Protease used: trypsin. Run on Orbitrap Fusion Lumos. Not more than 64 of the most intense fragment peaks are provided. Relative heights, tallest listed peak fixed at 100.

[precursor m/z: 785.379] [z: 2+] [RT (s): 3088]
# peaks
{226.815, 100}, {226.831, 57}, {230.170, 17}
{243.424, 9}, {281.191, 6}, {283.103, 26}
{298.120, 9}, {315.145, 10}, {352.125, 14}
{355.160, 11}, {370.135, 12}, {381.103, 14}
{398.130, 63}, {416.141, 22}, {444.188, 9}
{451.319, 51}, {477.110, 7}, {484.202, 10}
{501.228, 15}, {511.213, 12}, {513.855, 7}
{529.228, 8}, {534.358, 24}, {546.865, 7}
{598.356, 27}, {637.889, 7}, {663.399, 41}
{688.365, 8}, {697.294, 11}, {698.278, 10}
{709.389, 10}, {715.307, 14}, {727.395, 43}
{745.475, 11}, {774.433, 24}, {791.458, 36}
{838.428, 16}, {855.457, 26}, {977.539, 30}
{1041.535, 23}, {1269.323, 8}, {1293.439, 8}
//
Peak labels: {"b_3-H2O": 283.103, "internal WQ": 315.145, "b_4-H2O": 398.130, "b_4": 416.141, "internal WQE": 444.188, "y_1": 451.319, "a_5": 501.228, "b_5-H2O": 511.213, "b_5": 529.228, "y_2-CH4SO": 534.358, "y_2": 598.356, "y_3-CH4SO": 663.399, "b_6-H2O": 697.294, "b_6-NH3": 698.278, "y_3-H2O": 709.389, "b_6": 715.307, "y_3": 727.395, "y_4-CH4SO": 791.458, "y_4-NH3": 838.428, "y_4": 855.457, "y_5-CH4SO": 977.539, "y_5": 1041.535}
Possible peptides:
1. EGNDLWQEM[Oxidation]K[TMTpro] (0.99)
Mods: oxidation on M9 and a TMTpro tag on K10
Molecular formula: C61[13C]7H105N15[15N]2O23S
Calculated mass: 1568.7465 Da
Matched intensity: 60%
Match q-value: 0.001
Residues whose order the peaks leave open: E1-D4